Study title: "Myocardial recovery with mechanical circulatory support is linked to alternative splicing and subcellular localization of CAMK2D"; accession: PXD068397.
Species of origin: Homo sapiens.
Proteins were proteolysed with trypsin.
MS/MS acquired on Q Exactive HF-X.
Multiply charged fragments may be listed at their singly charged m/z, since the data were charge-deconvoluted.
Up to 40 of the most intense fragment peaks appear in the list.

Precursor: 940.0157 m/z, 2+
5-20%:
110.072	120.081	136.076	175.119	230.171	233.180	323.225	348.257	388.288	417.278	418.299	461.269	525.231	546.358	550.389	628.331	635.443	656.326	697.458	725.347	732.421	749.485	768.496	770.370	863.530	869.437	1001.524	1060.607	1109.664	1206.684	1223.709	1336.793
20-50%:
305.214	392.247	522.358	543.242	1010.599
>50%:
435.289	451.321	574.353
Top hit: (tmtpro)-SC(triox)LNVFNNLAK(tmtpro)
Conf.: 0.90
Elemental formula: C69[13C]14H137N17[15N]4O25S | Error: +0.1 ppm | Matched intensity: 51% | Stretches of unproven order: none
Annotated peaks: 120.081: imm. F; 305.214: intact tag; 392.247: b1; 451.321: y1; 522.358: y2; 525.231: b2-H2O; 543.242: b2; 628.331: a3; 635.443: y3; 656.326: b3; 749.485: y4; 770.370: b4; 863.530: y5; 869.437: b5; 1010.599: y6; 1109.664: y7; 1206.684: y8-NH3; 1223.709: y8; 1336.793: y9